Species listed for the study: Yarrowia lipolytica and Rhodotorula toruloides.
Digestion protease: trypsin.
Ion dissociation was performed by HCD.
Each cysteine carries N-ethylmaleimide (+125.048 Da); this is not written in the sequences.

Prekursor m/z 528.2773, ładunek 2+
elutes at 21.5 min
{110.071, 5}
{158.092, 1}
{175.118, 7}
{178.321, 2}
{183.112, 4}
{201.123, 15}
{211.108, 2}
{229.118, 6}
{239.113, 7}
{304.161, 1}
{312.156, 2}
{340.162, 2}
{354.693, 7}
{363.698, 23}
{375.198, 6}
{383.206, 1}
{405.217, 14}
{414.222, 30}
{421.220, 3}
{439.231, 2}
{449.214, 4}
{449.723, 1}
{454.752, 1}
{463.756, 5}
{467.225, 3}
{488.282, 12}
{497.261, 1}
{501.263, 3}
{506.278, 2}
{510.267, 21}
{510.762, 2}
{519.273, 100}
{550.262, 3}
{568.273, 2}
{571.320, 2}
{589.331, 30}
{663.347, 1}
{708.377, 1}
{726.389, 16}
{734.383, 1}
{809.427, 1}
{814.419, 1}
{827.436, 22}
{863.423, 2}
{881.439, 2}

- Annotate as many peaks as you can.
  175.118 (y1) | 304.161 (y2) | 375.198 (y3) | 488.282 (y4) | 589.331 (y5) | 726.389 (y6) | 363.698 (y6^2) | 827.436 (y7) | 414.222 (y7^2) | 463.756 (y8^2) | 229.118 (b2) | 467.225 (b4) | 568.273 (b5) | 881.439 (b8) | 158.092 (y1-NH3) | 571.320 (y5-H2O) | 708.377 (y6-H2O) | 354.693 (y6-H2O^2) | 809.427 (y7-H2O) | 405.217 (y7-H2O^2) | 454.752 (y8-H2O^2) | 211.108 (b2-H2O) | 312.156 (b3-H2O) | 449.214 (b4-H2O) | 550.262 (b5-H2O) | 663.347 (b6-H2O) | 734.383 (b7-H2O) | 863.423 (b8-H2O) | 201.123 (a2) | 439.231 (a4) | 519.273 (precursor-H2O^2) | 239.113 (TH internal) | 340.162 (THT internal) | 110.071 (immonium H)

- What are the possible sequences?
  EVTHTLAER, very strong

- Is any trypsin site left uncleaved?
  Missed cleavages: none.

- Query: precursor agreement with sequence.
  The error is -0.6 ppm, given a calculated m/z of 528.2776.

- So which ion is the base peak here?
  The peak at m/z 519.273 is assigned to precursor-H2O^2, which represents the whole peptide after loss of water.

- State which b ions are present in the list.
  b2, b4, b5 and b8.